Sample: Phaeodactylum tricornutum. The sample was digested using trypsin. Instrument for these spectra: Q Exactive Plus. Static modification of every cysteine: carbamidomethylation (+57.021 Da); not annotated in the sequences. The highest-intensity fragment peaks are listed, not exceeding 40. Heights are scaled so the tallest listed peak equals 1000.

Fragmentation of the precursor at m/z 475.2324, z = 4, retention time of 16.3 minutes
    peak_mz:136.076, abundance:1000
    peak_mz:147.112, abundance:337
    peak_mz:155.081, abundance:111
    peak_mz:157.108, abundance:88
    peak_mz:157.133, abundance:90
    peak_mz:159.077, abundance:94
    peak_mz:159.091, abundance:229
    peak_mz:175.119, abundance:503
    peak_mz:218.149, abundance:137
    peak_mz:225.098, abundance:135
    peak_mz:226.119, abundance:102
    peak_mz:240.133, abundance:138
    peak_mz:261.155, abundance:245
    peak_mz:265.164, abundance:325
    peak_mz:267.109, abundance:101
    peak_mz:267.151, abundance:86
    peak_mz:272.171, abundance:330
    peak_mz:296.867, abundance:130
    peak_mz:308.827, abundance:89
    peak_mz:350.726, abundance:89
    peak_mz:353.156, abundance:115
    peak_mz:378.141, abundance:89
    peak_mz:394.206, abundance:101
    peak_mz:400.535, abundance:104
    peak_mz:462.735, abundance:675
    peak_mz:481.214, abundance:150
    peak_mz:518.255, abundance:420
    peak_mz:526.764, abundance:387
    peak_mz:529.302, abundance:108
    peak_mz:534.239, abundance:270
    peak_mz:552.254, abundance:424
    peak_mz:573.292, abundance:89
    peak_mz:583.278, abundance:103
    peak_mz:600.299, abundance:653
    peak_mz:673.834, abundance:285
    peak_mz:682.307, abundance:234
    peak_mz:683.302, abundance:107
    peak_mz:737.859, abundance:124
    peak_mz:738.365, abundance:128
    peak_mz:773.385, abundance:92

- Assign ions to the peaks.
  m/z 175.119: y1 +R
m/z 272.171: y2 +P
m/z 265.164: y4++ +TR
m/z 394.206: y6++ +EE
m/z 462.735: y7++ +H
m/z 308.827: y7+++
m/z 526.764: y8++ +Q
m/z 600.299: y9++ +F
m/z 400.535: y9+++
m/z 673.834: y10++ +F
m/z 737.859: y12++ +GA
m/z 773.385: y13++ +A
m/z 225.098: b2 +HS
m/z 353.156: b3 +Q
m/z 481.214: b5 +AG
m/z 552.254: b6 +A
m/z 157.108: y1-H2O
m/z 518.255: y8-NH3++
m/z 534.239: b6-H2O
m/z 267.109: int. HE
m/z 738.365: y12++ iso1

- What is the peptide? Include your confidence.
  {"HSQAGAFFQHEETRPR": 0.99}